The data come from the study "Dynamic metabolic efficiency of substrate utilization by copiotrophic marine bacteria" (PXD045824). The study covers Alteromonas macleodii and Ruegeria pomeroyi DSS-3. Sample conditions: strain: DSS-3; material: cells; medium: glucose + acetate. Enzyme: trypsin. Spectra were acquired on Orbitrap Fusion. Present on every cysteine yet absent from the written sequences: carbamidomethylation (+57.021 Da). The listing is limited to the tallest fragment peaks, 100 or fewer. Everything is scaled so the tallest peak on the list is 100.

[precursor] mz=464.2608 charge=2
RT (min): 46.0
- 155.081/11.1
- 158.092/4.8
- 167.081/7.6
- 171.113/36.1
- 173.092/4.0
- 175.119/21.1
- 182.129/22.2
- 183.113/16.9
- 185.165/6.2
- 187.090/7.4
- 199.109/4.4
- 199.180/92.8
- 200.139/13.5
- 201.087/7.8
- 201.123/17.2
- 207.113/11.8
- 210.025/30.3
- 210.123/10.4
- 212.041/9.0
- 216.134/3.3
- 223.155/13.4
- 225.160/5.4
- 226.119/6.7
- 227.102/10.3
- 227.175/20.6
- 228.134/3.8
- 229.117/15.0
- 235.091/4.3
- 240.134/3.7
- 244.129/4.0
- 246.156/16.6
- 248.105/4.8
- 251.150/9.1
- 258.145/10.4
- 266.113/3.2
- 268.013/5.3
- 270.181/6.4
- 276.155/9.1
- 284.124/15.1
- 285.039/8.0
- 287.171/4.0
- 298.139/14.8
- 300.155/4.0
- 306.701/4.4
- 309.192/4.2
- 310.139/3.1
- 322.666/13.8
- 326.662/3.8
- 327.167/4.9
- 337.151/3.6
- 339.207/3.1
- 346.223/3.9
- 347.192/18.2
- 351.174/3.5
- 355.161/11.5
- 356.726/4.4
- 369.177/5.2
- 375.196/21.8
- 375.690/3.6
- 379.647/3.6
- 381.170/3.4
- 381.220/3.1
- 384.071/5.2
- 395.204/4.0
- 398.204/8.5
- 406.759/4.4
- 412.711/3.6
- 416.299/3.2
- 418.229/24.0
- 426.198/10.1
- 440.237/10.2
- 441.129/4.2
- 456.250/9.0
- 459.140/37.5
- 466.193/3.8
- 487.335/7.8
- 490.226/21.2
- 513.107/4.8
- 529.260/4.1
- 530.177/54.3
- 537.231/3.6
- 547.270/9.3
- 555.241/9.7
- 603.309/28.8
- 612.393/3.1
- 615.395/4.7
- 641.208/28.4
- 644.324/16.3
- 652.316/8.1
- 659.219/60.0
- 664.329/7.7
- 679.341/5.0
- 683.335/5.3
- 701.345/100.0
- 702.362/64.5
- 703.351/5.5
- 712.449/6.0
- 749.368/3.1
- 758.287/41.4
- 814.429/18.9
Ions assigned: 276.155 (y2 +EK) | 347.192 (y3 +A) | 418.229 (y4 +A) | 547.270 (y5 +E) | 644.324 (y6 +P) | 322.666 (y6²⁺) | 701.345 (y7 +G) | 351.174 (y7²⁺) | 814.429 (y8 +L) | 227.175 (b2 +LL) | 258.145 (y2-H2O) | 529.260 (y5-H2O) | 683.335 (y7-H2O) | 199.180 (a2) | 266.113 (int. GPE-H2O) | 284.124 (int. GPE) | 298.139 (int. PEA) | 355.161 (int. GPEA) | 369.177 (int. PEAA)
Assignment: LLGPEAAEK (confidence 99%)
Modified residues: none | Calculated monoisotopic mass: 926.5073 Da | Mass error: -0.3 ppm | From protein: ThiJ/PfpI family protein (SPOA0286, Q5LKU3) | Protein positions: 169-177 | Protein's organism: Ruegeria pomeroyi | Observed mass: 926.507 Da | Order not shown by the fragments: E8-K9